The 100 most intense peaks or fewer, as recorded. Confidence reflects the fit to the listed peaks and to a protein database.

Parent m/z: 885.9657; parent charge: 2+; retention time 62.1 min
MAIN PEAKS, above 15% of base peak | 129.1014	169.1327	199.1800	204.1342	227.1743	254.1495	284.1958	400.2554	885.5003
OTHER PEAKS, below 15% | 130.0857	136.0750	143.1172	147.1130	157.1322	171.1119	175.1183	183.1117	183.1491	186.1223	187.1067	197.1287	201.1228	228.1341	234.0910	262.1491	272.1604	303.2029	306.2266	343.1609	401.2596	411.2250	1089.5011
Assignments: y(1) +K 147.11, y(2) +G 204.13, y(3) +V 303.20, y(4) +P 400.26, b(2) +IL 227.17, b(3) +G 284.20, y(1)-H2O 129.10, y(1)-NH3 130.09, y(2)-H2O 186.12, y(2)-NH3 187.11, a(2) 199.18, internal LG-CO 143.12, internal PV-CO 169.13, internal LG 171.11, internal PV 197.13, internal GLG 228.13, internal PVG 254.15, internal GLGD 343.16, y(4) iso1 401.26
Possible identities:
1) ILGLGDLGC(cam)NGMGIPVGK [90%]
Mods: carbamidomethylation on C9
Mass error: +0.0 ppm
Matched intensity: 78%
Backbone bonds with an ion: 6 of 17
From protein: NADP-dependent malic enzyme (ME1, P48163)
Protein's organism: Homo sapiens
Order taken from the database: L4-I14

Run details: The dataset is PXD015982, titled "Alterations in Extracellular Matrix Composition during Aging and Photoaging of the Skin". Sample species: Homo sapiens. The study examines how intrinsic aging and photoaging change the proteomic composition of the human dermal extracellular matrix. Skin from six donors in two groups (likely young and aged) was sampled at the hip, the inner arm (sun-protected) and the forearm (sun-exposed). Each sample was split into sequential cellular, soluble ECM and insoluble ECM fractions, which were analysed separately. The sample: material: skin, inner arm (sun-protected); extract: cellular fraction (NaCl/CHAPS). Protease for the digest: trypsin. Note that the instrument was LTQ Orbitrap Velos.